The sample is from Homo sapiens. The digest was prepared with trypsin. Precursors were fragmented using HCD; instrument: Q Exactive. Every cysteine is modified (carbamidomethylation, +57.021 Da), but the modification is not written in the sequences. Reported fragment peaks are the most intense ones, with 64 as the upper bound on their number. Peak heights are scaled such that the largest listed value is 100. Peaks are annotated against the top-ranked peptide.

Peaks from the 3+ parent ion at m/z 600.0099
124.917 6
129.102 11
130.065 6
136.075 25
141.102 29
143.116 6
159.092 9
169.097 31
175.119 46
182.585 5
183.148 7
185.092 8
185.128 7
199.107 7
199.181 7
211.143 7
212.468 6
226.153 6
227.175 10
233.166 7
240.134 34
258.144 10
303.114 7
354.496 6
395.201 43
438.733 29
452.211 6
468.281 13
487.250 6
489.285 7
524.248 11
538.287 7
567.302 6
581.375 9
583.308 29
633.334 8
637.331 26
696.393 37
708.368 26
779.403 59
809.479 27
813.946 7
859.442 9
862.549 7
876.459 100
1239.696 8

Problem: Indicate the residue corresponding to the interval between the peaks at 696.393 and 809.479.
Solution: The gap equals 113.086 and corresponds to leucine or isoleucine (L/I), which has a residue mass of 113.084.

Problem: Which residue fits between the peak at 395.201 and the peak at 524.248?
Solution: The gap is 129.047, which matches glutamate (E), residue mass 129.043.

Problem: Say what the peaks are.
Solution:
175.12  y1+
395.20  y3+
524.25  y4+
637.33  y5+
708.37  y6+
779.40  y7+
876.46  y8+
438.73  y8++
583.31  b6+
696.39  b7+
809.48  b8+
452.21  b5-H2O+
185.09  a2+
141.10  int. PA-CO
169.10  int. PA
183.15  int. PL-CO
185.13  int. AL
199.18  int. LL-CO
211.14  int. PL
227.18  int. LL
240.13  int. PAA
258.14  int. LSG
468.28  int. PLSGL
136.08  Y immonium

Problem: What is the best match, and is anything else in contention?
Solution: DPLSGLLLLPAALEGYR 0.99